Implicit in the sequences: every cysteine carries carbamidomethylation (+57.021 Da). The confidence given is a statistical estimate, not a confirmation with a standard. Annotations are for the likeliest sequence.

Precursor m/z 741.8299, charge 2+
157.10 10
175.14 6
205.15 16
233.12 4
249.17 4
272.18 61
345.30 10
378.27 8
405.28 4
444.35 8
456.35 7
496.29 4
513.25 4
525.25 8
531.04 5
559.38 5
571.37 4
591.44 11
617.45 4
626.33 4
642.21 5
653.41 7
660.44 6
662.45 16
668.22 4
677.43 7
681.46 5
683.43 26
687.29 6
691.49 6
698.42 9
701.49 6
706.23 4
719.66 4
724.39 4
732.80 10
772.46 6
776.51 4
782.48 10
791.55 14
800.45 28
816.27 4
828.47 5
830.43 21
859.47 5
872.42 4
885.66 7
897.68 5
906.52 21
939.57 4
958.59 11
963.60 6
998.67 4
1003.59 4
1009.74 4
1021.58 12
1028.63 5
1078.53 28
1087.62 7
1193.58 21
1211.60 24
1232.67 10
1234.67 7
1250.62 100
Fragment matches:
175.14,y1 +R
345.30,y3 +AV
444.35,y4 +V
591.44,y5 +F
662.45,y6 +A
791.55,y7 +E
906.52,y8 +D
1021.58,y9 +D
1078.53,y10 +G
1193.58,y11 +D
1250.62,y12 +G
691.49,y13(2+) +M
233.12,b2 +TM
405.28,b4 +GD
157.10,y1-H2O
1003.59,y9-H2O
1232.67,y12-H2O
272.18,b3-H2O
205.15,a2
732.80,precursor-H2O(2+)
Candidates, best first:
1. TMGDGDDEAFVAVR (prob. 99%)
Chemical formula: C61H95N17O24S
Calculated monoisotopic mass: 1481.6457 Da
Mass error: -0.3 ppm
Cleavages seen: 12 of 13
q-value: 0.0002

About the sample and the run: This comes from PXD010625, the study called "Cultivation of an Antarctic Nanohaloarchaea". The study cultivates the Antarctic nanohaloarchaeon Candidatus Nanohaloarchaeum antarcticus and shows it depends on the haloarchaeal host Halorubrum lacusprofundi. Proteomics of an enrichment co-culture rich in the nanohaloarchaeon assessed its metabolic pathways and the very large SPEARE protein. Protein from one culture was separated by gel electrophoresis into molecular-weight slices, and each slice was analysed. Recorded for this sample: run type: fraction series; organism: Candidatus Nanohaloarchaeum antarcticus with Halorubrum lacusprofundi (enrichment co-culture); material: cells (whole cell protein extract); extract: SDS-PAGE gel slice, in-gel trypsin digest; fraction: gel slice 95-175 kDa. Proteins were proteolysed with trypsin. Mass spectrometer: Orbitrap Fusion Lumos. Fragment tolerance: 0.5 m/z.